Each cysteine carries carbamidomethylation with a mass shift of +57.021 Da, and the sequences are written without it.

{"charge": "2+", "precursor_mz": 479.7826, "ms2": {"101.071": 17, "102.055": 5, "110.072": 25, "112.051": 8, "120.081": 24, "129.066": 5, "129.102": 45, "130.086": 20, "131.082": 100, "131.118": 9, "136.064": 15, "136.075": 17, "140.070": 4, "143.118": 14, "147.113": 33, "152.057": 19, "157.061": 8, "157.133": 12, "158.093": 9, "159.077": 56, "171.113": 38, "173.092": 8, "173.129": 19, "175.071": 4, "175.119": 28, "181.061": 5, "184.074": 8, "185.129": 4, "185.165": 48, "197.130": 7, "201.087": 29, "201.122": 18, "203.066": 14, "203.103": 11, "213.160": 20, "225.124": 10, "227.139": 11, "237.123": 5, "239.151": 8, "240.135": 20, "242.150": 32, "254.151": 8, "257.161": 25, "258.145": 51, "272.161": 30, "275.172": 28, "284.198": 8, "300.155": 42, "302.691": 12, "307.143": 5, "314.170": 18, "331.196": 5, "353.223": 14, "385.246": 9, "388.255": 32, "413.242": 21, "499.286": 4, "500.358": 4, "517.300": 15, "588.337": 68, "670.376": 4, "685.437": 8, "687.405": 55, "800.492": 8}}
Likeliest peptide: SAIVAELQK, very strong, 99%
Elemental formula: C42H75N11O14; Backbone bonds with an ion: 7 of 8; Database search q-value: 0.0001; Species: Neurospora crassa; Measured neutral mass: 957.551 Da; Residues whose order the peaks leave open: S1-A2
Labelled peaks: a2 at 131.08 | y5 at 588.34 | b2 at 159.08 | y6 at 687.41 | y2-NH3 at 258.15 | int. IV-CO at 185.17 | y1-H2O at 129.10 | int. VAE at 300.16 | int. VA at 171.11 | y1 at 147.11 | y3 at 388.26 | int. LQ at 242.15 | b3 at 272.16 | int. AE at 201.09 | y2 at 275.17 | y2-H2O at 257.16 | int. IVAE at 413.24 | y1-NH3 at 130.09 | int. IV at 213.16 | int. AEL at 314.17 | immonium Q at 101.07 | y4 at 517.30 | int. VA-CO at 143.12 | b4-H2O at 353.22 | int. AI-CO at 157.13 | int. AIV at 284.20 | b3-H2O at 254.15 | int. AE-CO at 173.09 | y7 at 800.49 | immonium E at 102.06 | y6-NH3 at 670.38 | int. AI at 185.13 | y4-H2O at 499.29

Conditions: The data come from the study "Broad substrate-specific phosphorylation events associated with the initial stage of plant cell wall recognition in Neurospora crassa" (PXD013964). Biological source: Neurospora crassa. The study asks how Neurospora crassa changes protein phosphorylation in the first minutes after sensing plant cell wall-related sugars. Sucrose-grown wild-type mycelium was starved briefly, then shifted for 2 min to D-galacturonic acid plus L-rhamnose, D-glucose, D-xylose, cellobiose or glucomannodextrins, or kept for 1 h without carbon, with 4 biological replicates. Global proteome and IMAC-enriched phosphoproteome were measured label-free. Digested with trypsin. Acquired on Q Exactive.